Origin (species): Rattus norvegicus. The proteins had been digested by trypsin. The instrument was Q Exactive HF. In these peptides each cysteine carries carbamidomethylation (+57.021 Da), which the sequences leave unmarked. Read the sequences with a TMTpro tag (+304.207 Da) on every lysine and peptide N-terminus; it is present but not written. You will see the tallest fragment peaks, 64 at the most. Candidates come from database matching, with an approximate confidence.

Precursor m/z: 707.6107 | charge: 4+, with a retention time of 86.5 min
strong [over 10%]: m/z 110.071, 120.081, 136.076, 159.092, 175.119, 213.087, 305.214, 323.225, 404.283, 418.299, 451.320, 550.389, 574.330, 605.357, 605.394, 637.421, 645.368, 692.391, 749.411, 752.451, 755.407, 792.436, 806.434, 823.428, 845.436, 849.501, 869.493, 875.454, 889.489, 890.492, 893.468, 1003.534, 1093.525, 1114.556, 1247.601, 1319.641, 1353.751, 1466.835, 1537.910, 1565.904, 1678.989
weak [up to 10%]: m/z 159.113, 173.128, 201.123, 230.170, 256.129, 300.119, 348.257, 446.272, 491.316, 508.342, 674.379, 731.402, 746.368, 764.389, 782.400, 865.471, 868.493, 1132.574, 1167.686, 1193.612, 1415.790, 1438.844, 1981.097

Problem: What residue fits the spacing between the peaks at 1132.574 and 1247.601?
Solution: Taking the difference yields 115.027, in agreement with aspartate (D), residue mass 115.027.

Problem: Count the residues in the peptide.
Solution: 25 residues.

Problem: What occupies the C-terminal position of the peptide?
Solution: Arginine, symbol R.

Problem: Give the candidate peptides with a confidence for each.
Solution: VSNSGGSMSVSLVADENPFAQSALR (99%)

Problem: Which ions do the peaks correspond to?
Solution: 893.468: b7 | 889.489: y8 | 120.081: immonium F | 645.368: y6 | 1114.556: y10-H2O | 806.434: b6 | 875.454: b7-H2O | 792.436: y7 | 1093.525: b9-H2O | 404.283: b1 | 1003.534: y9 | 305.214: intact tag | 605.357: b3 | 175.119: y1 | 574.330: y5 | 749.411: b5 | 692.391: b4 | 1247.601: y11 | 1132.574: y10 | 674.379: b4-H2O | 446.272: y4 | 731.402: b5-H2O | 865.471: a7 | 491.316: b2

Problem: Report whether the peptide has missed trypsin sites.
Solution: No missed cleavages.

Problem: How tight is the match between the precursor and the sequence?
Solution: The theoretical value, m/z 707.6108, yields a relative error of -0.2 ppm.